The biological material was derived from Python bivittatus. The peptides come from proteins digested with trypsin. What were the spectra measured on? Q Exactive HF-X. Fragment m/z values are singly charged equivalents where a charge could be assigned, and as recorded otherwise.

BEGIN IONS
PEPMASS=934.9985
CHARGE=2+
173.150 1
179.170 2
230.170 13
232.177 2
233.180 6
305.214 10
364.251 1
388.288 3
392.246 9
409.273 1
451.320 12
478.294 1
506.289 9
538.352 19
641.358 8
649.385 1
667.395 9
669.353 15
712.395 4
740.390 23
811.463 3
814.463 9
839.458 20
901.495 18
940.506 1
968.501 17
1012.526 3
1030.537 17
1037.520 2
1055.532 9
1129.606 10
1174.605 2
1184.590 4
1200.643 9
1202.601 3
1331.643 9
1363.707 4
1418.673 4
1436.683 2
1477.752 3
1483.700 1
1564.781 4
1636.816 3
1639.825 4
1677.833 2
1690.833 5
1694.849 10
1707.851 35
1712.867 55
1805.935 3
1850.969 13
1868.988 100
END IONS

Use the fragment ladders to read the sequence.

The uncharged mass of the precursor at m/z 934.9985 (2+) is 1867.982 Da.

The y series is read from the C-terminus and starts from water plus a proton (19.018):
y1 451.320: +432.302 = K(+304.21)
y2 538.352: +87.032 = S
y3 667.395: +129.043 = E
y4 814.463: +147.068 = F
y5 901.495: +87.032 = S
y6 1030.537: +129.042 = E
y7 1129.606: +99.069 = V
y8 1200.643: +71.037 = A
y9 1363.707: +163.064 = Y
y10 1477.752: +114.045 = N
From the last y ion to the whole peptide (MH+): 391.24 = S with the terminal +304.21

b ladder as read from the N-terminus, with a proton (1.007) as the base:
b1 392.246: +391.239 = S with the terminal +304.21
b2 506.289: +114.043 = N
b3 669.353: +163.064 = Y
b4 740.390: +71.037 = A
b5 839.458: +99.068 = V
b6 968.501: +129.043 = E
b7 1055.532: +87.031 = S
b8 1202.601: +147.069 = F
b9 1331.643: +129.042 = E
b10 1418.673: +87.030 = S
Step from the last b ion to MH+ less water: 432.31 = K(+304.21)

This spectrum was matched to (tmtpro)-SNYAVESFESK(tmtpro), which has a computed mass of 1867.981 Da.

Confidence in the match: 99%
Peak identities: 451.320 is y1 +K(tmtpro), 538.352 is y2 +S, 667.395 is y3 +E, 814.463 is y4 +F, 901.495 is y5 +S, 1030.537 is y6 +E, 1129.606 is y7 +V, 1200.643 is y8 +A, 1363.707 is y9 +Y, 1477.752 is y10 +N, 392.246 is b1 +(tmtpro)-S, 506.289 is b2 +N, 669.353 is b3 +Y, 740.390 is b4 +A, 839.458 is b5 +V, 968.501 is b6 +E, 1055.532 is b7 +S, 1202.601 is b8 +F, 1331.643 is b9 +E, 1418.673 is b10 +S, 649.385 is y3-H2O, 1012.526 is y6-H2O, 1037.520 is b7-H2O, 1184.590 is b8-H2O, 364.251 is a1, 478.294 is a2, 641.358 is a3, 712.395 is a4, 811.463 is a5, 940.506 is a6, 1174.605 is a8, 1868.988 is precursor, 305.214 is tag ion